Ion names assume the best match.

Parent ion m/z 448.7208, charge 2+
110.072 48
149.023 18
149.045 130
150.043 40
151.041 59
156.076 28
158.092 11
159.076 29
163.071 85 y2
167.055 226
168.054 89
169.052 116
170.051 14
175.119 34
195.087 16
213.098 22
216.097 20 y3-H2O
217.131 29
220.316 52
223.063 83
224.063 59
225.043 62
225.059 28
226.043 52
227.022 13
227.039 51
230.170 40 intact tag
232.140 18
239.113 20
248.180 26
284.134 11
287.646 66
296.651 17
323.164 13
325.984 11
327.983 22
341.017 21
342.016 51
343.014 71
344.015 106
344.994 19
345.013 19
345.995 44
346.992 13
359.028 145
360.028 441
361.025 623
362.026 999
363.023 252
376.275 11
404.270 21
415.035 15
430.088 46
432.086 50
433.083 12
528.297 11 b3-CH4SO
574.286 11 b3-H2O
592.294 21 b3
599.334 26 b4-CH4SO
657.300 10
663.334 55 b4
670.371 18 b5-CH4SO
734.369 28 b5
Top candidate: [+229.1629]-M[+15.9949]QSAASG
Match confidence: weak, 40%

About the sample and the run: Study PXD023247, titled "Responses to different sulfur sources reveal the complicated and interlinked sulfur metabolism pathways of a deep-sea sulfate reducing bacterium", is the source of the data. The sample was obtained from Oceanidesulfovibrio marinus. Experimental condition: run type: fraction series; strain: CS1; material: cells. The proteins underwent trypsin digestion. The instrument was Q Exactive Plus, and the fragmentation method was HCD.